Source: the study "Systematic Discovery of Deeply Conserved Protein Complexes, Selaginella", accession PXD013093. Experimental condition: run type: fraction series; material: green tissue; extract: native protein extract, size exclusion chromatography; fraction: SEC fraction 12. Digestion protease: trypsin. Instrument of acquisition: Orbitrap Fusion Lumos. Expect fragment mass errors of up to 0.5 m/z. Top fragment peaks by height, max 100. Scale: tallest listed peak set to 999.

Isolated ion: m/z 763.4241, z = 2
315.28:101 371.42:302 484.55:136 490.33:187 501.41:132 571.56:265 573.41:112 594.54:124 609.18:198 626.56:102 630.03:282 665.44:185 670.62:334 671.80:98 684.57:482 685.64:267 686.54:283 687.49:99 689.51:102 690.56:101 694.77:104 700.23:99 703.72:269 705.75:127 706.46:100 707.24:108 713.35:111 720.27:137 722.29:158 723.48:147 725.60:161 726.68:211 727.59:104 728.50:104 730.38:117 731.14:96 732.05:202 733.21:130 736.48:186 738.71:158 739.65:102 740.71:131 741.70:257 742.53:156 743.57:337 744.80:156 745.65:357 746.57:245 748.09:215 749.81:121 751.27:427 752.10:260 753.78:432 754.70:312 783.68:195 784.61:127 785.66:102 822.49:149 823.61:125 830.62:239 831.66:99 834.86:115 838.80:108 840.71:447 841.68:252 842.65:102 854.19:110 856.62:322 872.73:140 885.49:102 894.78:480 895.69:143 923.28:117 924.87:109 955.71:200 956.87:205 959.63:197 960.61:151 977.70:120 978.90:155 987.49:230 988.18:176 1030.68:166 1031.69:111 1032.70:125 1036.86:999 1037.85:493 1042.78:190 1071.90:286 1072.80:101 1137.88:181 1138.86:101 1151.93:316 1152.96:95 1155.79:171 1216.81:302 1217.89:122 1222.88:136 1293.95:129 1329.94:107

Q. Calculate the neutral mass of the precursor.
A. 1524.834 Da [(m/z − 1.00728) × 2].

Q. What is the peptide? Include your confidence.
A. TMAADPVAVVSIPVR, probability 99%

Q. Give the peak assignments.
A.
m/z 371.42: y3
m/z 484.55: y4
m/z 490.33: b5
m/z 571.56: y5
m/z 670.62: y6
m/z 671.80: y6 iso1
m/z 686.54: b7
m/z 687.49: b7 iso1
m/z 840.71: y8
m/z 841.68: y8 iso1
m/z 856.62: b9
m/z 955.71: b10
m/z 1036.86: y10
m/z 1037.85: y10 iso1
m/z 1042.78: b11
m/z 1151.93: y11
m/z 1152.96: y11 iso1
m/z 1155.79: b12
m/z 1222.88: y12
m/z 1293.95: y13

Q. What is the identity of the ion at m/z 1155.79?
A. Identity of m/z 1155.79: b12 - the first 12 residues (TMAADPVAVVSI), charge 1+.

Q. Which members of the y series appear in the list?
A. y3, y4, y5, y6, y8, y10, y11, y12 and y13.

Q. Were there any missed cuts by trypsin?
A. No missed cleavages.

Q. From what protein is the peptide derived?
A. carotenoid 9,10-dioxygenase (CCD1A-2, D8T1H5), residues 530 to 544; number of other genes with the same peptide: 2.